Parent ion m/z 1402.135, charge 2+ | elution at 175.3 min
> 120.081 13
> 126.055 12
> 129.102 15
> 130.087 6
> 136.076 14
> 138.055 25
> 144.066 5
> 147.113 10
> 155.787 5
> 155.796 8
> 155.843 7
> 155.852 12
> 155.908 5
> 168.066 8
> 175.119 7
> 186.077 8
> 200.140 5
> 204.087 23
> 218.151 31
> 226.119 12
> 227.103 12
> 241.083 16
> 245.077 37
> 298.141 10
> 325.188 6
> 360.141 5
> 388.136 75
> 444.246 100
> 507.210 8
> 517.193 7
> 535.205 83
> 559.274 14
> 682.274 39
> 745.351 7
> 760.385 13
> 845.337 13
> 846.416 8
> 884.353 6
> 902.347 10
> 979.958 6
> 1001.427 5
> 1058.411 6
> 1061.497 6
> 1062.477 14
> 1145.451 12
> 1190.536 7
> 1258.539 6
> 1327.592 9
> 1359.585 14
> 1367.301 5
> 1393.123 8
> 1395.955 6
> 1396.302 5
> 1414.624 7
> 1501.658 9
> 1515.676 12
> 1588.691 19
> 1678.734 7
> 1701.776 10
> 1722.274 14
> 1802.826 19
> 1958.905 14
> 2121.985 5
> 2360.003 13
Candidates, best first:
1. [+42.0106]-TDEFFYGVTLSSSHQSETWDPEAK, probability 0.99
Modified residues: acetylation on the N-terminus; Formula: C125H175N29O45; Matched intensity: 73%; Bonds covered: 18 of 23; Observed mass: 2802.255 Da; Residues whose order the peaks leave open: D2-E3, G7-V8, S16-T18, P21-E22
What each peak is: immonium F 120.081, y1-H2O 129.102, y1-NH3 130.087, immonium Y 136.076, b1 144.066, y1 147.113, y2-H2O 200.140, y2 218.151, internal PE 227.103, b2-H2O 241.083, internal DE 245.077, internal PEA 298.141, a3 360.141, b3 388.136, y4 444.246, a4 507.210, b4-H2O 517.193, b4 535.205, y5 559.274, b5 682.274, y6 745.351, b6 845.337, b7-H2O 884.353, y18++ 979.958, b8 1001.427, y19++ 1061.497, y9 1062.477, y10 1190.536, y11 1327.592, prec-H2O++ 1393.123, y12 1414.624, y13 1501.658, y14 1588.691, y15 1701.776, y16 1802.826, y18 1958.905, y19 2121.985, b20 2360.003

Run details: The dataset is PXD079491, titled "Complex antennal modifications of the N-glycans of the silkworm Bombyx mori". Material from Bombyx mori was analysed. The sample: extract: HILIC glycopeptide enrichment, trypsin in-solution digest. Digestion: trypsin. The peptide ions were fragmented by HCD; the mass spectrometer was Q Exactive HF.